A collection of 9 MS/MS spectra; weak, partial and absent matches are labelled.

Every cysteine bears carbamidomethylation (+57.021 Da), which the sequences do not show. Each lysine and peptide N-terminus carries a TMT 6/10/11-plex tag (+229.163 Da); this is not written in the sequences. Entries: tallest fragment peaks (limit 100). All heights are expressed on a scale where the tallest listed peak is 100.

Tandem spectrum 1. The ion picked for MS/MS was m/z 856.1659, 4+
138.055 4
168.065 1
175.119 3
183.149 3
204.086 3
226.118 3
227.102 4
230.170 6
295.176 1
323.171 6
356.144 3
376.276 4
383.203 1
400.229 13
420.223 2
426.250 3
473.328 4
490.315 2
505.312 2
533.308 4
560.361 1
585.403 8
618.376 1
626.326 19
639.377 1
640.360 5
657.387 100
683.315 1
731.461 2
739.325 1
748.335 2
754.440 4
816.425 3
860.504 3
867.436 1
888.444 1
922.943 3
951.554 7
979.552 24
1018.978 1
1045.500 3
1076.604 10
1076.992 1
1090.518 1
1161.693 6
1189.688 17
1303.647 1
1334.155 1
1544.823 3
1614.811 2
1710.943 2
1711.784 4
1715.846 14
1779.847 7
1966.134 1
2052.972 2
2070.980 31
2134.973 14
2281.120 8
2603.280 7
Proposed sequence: RVGDPPQPLPEEPM(+15.99)EVQGAERAS(+79.97)PEPQR
Estimated probability: 0.90
Order taken from the database: R1-D4, P10-E12, P13-S23, P24-E25, P26-Q27
Assignments:
y(1)+: 175.119
internal PQ: 226.118
internal PE: 227.102
intact tag: 230.170
internal PPQ: 323.171
internal PEE: 356.144
y(3)-NH3+: 383.203
y(3)+: 400.229
internal PPQP: 420.223
b(6)++: 426.250
internal PPQPL: 533.308
y(5)+: 626.326
b(4)-H2O+: 639.377
b(4)-NH3+: 640.360
b(4)+: 657.387
b(5)+: 754.440
a(7)+: 951.554
b(7)+: 979.552
b(8)+: 1076.604
a(9)+: 1161.693
b(9)+: 1189.688
y(24)-H3PO4++: 1334.155
b(12)+: 1544.823
y(16)-H3PO4+: 1779.847
y(19)-H3PO4+: 2134.973

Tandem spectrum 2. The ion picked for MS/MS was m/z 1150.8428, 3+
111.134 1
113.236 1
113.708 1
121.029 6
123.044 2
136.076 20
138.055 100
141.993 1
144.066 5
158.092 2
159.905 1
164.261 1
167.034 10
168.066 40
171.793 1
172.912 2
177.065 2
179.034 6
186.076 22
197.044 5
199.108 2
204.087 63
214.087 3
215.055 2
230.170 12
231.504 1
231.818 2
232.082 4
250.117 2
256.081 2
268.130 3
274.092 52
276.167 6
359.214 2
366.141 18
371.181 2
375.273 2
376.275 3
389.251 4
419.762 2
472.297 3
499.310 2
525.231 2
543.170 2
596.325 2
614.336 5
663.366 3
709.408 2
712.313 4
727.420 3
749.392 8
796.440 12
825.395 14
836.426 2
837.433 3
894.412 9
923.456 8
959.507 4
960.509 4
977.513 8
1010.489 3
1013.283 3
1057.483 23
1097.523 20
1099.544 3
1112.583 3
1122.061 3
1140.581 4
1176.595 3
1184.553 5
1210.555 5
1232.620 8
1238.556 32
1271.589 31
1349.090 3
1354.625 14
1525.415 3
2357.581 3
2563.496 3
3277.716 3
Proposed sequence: SS(+79.97)LDLSYYPTSSSTSFM(+15.99)SSSSSSSSWLTR
Estimated probability: 0.60
Not ruled out: S(+79.97)SLDLSYYPTSSSTSFM(+15.99)SSSSSSSSWLTR (confidence 0.35)
Assignments (top candidate):
imm(Y): 136.076
y(1)-NH3+: 158.092
intact tag: 230.170
y(2)+: 276.167
y(3)+: 389.251
b(3)-H3PO4+: 499.310
internal YYPT: 525.231
b(4)-H3PO4+: 614.336
b(4)+: 712.313
b(5)-H3PO4+: 727.420
y(6)+: 749.392
b(5)+: 825.395
y(7)+: 836.426
b(6)-H2O+: 894.412
y(8)+: 923.456
b(7)-H3PO4+: 977.513
y(9)+: 1010.489
b(7)-H2O+: 1057.483
y(10)+: 1097.523
b(8)-H3PO4+: 1140.581
y(11)+: 1184.553
a(8)+: 1210.555
b(8)+: 1238.556
y(12)+: 1271.589
y(13)-CH4SO+: 1354.625

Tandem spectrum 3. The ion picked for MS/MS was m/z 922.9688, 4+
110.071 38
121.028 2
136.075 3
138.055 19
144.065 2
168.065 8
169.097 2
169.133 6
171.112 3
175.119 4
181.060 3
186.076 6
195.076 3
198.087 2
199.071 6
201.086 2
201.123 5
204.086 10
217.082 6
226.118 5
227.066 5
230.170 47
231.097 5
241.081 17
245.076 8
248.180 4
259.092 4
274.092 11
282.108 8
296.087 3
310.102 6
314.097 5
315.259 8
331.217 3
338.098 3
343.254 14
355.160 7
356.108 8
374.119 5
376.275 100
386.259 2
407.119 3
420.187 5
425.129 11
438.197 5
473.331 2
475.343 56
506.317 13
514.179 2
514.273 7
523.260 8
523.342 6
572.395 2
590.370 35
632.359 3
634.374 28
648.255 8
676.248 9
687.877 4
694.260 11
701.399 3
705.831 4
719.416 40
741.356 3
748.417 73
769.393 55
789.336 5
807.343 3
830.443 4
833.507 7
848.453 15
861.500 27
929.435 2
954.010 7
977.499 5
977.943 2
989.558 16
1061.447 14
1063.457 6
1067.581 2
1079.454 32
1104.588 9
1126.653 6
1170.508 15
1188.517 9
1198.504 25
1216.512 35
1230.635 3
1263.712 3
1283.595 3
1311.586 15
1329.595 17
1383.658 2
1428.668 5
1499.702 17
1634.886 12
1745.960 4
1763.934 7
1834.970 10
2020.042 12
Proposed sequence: IYQNIQDGS(+79.97)LDLNAAESGVQHKPSAPQGGR
Estimated probability: 0.99
Order taken from the database: G8-L12, N13-A14, S17-Q20, P23-A25, P26-G29
Assignments:
imm(H): 110.071
imm(Y): 136.075
y(1)+: 175.119
intact tag: 230.170
a(1)+: 315.259
b(1)+: 343.254
b(2)+: 506.317
y(5)+: 514.273
y(10)++: 632.359
b(3)+: 634.374
y(11)-NH3++: 687.877
b(4)+: 748.417
y(8)+: 769.393
a(5)+: 833.507
b(5)+: 861.500
b(6)+: 989.558
b(7)+: 1104.588
y(9)+: 1126.653
b(9)-H3PO4+: 1230.635
y(10)+: 1263.712
b(9)-NH3+: 1311.586
y(14)+: 1634.886
y(15)+: 1763.934
y(16)+: 1834.970
y(18)+: 2020.042

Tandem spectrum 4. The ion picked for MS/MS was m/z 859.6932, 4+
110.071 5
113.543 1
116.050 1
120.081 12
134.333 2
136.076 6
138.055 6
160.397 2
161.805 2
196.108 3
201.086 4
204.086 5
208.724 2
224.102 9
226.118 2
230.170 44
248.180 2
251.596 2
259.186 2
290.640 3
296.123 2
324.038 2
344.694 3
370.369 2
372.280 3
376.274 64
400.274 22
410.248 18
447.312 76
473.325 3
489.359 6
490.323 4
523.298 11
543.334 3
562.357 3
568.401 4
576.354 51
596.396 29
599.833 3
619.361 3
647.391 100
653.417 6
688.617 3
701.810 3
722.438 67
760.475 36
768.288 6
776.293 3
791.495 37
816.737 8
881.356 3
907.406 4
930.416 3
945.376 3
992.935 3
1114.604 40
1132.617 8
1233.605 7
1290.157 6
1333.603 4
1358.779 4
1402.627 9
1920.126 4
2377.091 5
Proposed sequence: GLPVGS(+79.97)PPESIISPHHTSEDSELIAEAK
Estimated probability: 0.90
Order taken from the database: G1-L2, P3-V4, S6-L23
Assignments:
imm(H): 110.071
internal AE: 201.086
intact tag: 230.170
a(2)+: 372.280
y(1)+: 376.274
b(2)+: 400.274
y(2)+: 447.312
a(4)+: 568.401
y(3)+: 576.354
b(4)+: 596.396
y(4)+: 647.391
b(5)+: 653.417
b(6)-H3PO4+: 722.438
y(5)+: 760.475
b(10)-H3PO4+: 1132.617
b(12)-H3PO4+: 1358.779

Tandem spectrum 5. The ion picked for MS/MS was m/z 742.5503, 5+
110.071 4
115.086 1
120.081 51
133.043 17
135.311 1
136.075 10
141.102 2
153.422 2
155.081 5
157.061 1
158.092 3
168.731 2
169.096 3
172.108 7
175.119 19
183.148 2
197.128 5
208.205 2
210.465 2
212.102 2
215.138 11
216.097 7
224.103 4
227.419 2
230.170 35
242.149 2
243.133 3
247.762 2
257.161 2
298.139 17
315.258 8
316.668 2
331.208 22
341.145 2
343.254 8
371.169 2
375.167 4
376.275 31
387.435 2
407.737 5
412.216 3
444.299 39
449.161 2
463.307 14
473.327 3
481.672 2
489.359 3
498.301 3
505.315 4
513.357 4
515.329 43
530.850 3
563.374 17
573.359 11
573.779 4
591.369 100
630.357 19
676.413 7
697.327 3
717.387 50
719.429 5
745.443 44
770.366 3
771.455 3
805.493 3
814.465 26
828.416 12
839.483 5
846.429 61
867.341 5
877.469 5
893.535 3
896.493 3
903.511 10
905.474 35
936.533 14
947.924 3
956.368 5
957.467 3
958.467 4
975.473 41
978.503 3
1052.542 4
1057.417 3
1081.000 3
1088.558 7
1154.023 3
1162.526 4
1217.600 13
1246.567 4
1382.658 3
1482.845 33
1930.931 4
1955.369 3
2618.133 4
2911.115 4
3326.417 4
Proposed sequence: ITFPGCFTNTCCSHPLSNPAELEESDALGVR
Estimated probability: 0.98
Order taken from the database: P4-G5, T8-N18, P19-A20, A27-L28, G29-V30
Assignments:
imm(H): 110.071
imm(F): 120.081
imm(C(cam)): 133.043
internal PA-CO: 141.102
internal PG: 155.081
y(1)-NH3+: 158.092
internal PA: 169.096
y(1)+: 175.119
internal NP: 212.102
internal EL-CO: 215.138
internal TN: 216.097
intact tag: 230.170
internal ALG: 242.149
internal EL: 243.133
y(2)-NH3+: 257.161
internal PAE: 298.139
a(1)+: 315.258
y(3)+: 331.208
b(1)+: 343.254
internal PLSN: 412.216
b(2)+: 444.299
y(5)-NH3+: 498.301
y(5)+: 515.329
a(3)+: 563.374
b(3)-H2O+: 573.359
b(3)+: 591.369
y(6)+: 630.357
y(7)+: 717.387
b(5)+: 745.443
y(8)-H2O+: 828.416
y(8)+: 846.429
b(6)+: 905.474
y(9)-H2O+: 957.467
y(9)-H2O+ isotope: 958.467
y(9)+: 975.473
b(7)+: 1052.542
y(10)+: 1088.558
b(18)++: 1162.526
y(11)+: 1217.600
b(20)++: 1246.567

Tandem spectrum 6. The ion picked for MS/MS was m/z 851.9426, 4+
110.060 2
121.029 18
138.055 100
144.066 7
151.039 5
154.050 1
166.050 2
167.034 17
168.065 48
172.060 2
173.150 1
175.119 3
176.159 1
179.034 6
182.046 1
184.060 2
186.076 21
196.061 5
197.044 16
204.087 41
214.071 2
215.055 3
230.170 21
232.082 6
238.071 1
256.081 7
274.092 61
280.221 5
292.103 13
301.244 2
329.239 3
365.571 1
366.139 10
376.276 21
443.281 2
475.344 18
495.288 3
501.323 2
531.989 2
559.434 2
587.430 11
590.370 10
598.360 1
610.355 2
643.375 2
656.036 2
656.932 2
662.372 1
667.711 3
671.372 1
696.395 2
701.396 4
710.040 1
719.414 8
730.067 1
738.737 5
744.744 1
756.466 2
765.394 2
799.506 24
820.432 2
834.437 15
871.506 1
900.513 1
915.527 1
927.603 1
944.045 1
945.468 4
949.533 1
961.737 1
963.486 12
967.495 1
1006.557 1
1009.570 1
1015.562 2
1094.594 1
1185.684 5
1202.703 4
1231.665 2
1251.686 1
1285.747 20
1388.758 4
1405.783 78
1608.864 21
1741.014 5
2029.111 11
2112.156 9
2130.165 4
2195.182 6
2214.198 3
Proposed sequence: KPDGVKES(+79.97)TESSNTTIEDEDVK
Estimated probability: 0.30
Not ruled out: KPDGVKESTESS(+79.97)NTTIEDEDVK (confidence 0.20); KPDGVKEST(+79.97)ESSNTTIEDEDVK (confidence 0.20); KPDGVKESTES(+79.97)SNTTIEDEDVK (confidence 0.15)
Assignments (top candidate):
intact tag: 230.170
y(1)+: 376.276
y(2)+: 475.344
a(1)+: 559.434
b(1)+: 587.430
y(3)+: 590.370
b(6)++: 656.932
y(4)-H2O+: 701.396
y(4)+: 719.414
b(3)+: 799.506
y(5)+: 834.437
y(6)-H2O+: 945.468
y(6)+: 963.486
b(10)-H3PO4+: 1741.014
b(13)-H3PO4+: 2029.111
b(14)-H3PO4+: 2130.165

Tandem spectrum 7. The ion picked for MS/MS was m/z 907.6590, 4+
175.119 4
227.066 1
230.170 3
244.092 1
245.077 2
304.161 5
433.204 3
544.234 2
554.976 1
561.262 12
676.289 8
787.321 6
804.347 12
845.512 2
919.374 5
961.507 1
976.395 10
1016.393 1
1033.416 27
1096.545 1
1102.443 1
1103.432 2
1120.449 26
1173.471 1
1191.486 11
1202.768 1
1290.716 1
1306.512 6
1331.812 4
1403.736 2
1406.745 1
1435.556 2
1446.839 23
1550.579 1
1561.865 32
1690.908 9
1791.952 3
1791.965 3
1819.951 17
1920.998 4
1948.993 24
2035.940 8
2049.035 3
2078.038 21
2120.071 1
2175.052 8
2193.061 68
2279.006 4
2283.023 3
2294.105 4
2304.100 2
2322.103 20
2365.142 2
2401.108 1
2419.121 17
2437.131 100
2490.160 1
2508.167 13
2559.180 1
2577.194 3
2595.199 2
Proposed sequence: EKEKEDDEEEEDEDASGGDQDQEER
Estimated probability: 0.98
Order taken from the database: E1-E3
Assignments:
y(1)+: 175.119
internal ED-H2O: 227.066
intact tag: 230.170
internal DQ: 244.092
internal ED: 245.077
y(2)+: 304.161
y(3)+: 433.204
y(4)-NH3+: 544.234
y(4)+: 561.262
y(5)+: 676.289
y(6)-NH3+: 787.321
y(6)+: 804.347
b(3)+: 845.512
y(7)+: 919.374
y(8)+: 976.395
y(9)-NH3+: 1016.393
y(9)+: 1033.416
y(10)-H2O+: 1102.443
y(10)-NH3+: 1103.432
y(10)+: 1120.449
y(11)-H2O+: 1173.471
y(11)+: 1191.486
b(4)+: 1202.768
y(12)+: 1306.512
b(5)+: 1331.812
y(13)+: 1435.556
b(6)+: 1446.839
y(14)+: 1550.579
b(7)+: 1561.865
b(8)+: 1690.908
a(9)+: 1791.952
b(9)+: 1819.951
a(10)+: 1920.998
b(10)+: 1948.993
b(11)+: 2078.038
b(12)-H2O+: 2175.052
b(12)+: 2193.061
a(13)+: 2294.105
b(13)-H2O+: 2304.100
b(13)+: 2322.103
b(14)-H2O+: 2419.121
b(14)+: 2437.131
b(15)-H2O+: 2490.160
b(15)+: 2508.167
b(16)-H2O+: 2577.194
b(16)+: 2595.199

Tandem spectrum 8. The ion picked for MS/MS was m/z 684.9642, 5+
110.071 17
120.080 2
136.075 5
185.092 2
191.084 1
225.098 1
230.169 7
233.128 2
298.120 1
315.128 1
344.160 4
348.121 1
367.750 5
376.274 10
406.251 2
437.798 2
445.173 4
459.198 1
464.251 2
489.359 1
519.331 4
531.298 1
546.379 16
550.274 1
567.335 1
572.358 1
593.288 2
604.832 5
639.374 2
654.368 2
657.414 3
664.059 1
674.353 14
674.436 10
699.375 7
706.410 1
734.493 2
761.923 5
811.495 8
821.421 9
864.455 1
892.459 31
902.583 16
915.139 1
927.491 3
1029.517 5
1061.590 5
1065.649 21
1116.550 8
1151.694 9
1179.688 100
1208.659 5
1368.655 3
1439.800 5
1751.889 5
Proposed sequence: FKPAYNPYTEPSMEVFSYHQGLK
Estimated probability: 0.99
Order taken from the database: F1-K2, P3-A4, P7-Y8, T9-E10, P11-S12, M13-E14, S17-Y18
Assignments:
imm(H): 110.071
imm(F): 120.080
imm(Y): 136.075
internal PS: 185.092
intact tag: 230.169
internal SME: 348.121
b(2)++: 367.750
y(1)+: 376.274
y(5)++: 406.251
internal EPSM: 445.173
y(2)+: 489.359
y(7)++: 531.298
y(3)+: 546.379
y(8)++: 604.832
y(9)++: 654.368
y(4)-NH3+: 657.414
y(4)+: 674.436
b(2)+: 734.493
b(9)-H2O++: 761.923
y(5)+: 811.495
b(4)+: 902.583
b(12)++: 927.491
y(7)+: 1061.590
b(5)+: 1065.649
a(6)+: 1151.694
b(6)+: 1179.688
y(8)+: 1208.659
b(8)+: 1439.800
y(13)+: 1751.889

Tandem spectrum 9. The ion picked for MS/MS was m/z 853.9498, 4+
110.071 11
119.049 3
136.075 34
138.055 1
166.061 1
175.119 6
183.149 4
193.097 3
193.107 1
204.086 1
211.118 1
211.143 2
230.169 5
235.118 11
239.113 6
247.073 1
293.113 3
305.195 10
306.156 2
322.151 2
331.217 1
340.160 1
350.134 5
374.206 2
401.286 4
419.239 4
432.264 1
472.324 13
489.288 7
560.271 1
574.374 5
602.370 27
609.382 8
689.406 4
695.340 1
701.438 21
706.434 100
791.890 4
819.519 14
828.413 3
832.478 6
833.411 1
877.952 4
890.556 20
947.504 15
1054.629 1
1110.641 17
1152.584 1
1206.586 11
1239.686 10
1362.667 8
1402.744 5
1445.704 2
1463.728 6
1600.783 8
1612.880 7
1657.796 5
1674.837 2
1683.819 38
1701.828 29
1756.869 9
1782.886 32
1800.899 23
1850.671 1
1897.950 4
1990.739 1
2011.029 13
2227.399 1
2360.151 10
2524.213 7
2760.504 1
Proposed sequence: TTGIVMDSGDGVTHTVPIYEGYALPHAILR
Estimated probability: 0.99
Order taken from the database: S8-D10, G11-V12
Assignments:
imm(H): 110.071
imm(Y): 136.075
y(1)+: 175.119
internal PI-CO: 183.149
internal TH-CO: 211.118
internal PI: 211.143
intact tag: 230.169
internal PH: 235.118
internal TH: 239.113
internal MD: 247.073
internal YE: 293.113
y(5)++: 305.195
internal PHA: 306.156
internal THT-H2O: 322.151
b(1)+: 331.217
internal THT: 340.160
internal YEG: 350.134
internal PIY: 374.206
y(3)+: 401.286
internal ALPH: 419.239
b(2)+: 432.264
y(4)+: 472.324
b(3)+: 489.288
internal PIYEG: 560.271
a(4)+: 574.374
b(4)+: 602.370
y(5)+: 609.382
y(6)-NH3+: 689.406
b(5)+: 701.438
y(6)+: 706.434
b(14)-H2O++: 791.890
y(7)+: 819.519
b(6)+: 832.478
y(8)+: 890.556
b(7)+: 947.504
y(10)+: 1110.641
b(10)+: 1206.586
y(11)+: 1239.686
b(12)+: 1362.667
y(12)+: 1402.744
b(13)-H2O+: 1445.704
b(13)+: 1463.728
b(14)+: 1600.783
y(14)+: 1612.880
b(15)-H2O+: 1683.819
b(15)+: 1701.828
b(16)-H2O+: 1782.886
b(16)+: 1800.899
b(17)+: 1897.950
b(18)+: 2011.029
b(21)+: 2360.151

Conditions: Biological source: Homo sapiens. The study examines early signaling and protein abundance changes during epithelial-mesenchymal transition of human induced pluripotent stem cell-derived retinal pigment epithelium monolayers. EMT was induced by enzymatic dissociation or by co-treatment with TGF-beta and TNF-alpha, and the proteome and phosphoproteome were measured at 1 hour and 12 hours. Ten samples were multiplexed with TMT 10-plex. Cleavage enzyme: trypsin. Source instrument: Q Exactive. Fragment peaks have been charge-reduced to 1+ wherever their charge could be determined.